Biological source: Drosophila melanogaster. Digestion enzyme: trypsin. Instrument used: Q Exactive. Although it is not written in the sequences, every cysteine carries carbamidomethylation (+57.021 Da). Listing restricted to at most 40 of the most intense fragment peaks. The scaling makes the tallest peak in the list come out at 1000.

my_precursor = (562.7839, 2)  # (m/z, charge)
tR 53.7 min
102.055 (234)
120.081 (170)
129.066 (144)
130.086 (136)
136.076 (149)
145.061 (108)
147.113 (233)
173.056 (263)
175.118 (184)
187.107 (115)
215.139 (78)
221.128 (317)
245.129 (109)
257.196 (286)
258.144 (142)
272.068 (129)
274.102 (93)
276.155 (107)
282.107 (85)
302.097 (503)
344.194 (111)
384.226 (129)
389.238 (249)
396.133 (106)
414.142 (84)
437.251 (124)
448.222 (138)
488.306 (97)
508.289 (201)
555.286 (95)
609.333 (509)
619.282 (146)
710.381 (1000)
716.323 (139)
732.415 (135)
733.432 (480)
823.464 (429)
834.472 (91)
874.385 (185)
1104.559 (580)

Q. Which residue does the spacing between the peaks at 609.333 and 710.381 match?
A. The two peaks differ by 101.048; this matches threonine (T), residue mass 101.048.

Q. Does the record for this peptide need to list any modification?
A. Affirmative: deamidation on N1.

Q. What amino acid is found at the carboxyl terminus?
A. It is arginine (R).

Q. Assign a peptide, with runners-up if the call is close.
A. N(deam)GELTTAYVR - confident, 98%

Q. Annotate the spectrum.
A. 175.118 (y1); 437.251 (y3); 508.289 (y4); 609.333 (y5); 710.381 (y6); 823.464 (y7); 173.056 (b2); 302.097 (b3); 145.061 (a2); 274.102 (a3); 215.139 (int(LT)); 102.055 (Imm-E); 136.076 (Imm-Y)

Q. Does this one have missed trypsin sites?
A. Zero missed sites.

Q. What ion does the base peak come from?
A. At m/z 710.381 the ion is y6, which denotes the last 6 residues (TTAYVR), charge 1+.

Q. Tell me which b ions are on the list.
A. b2 and b3.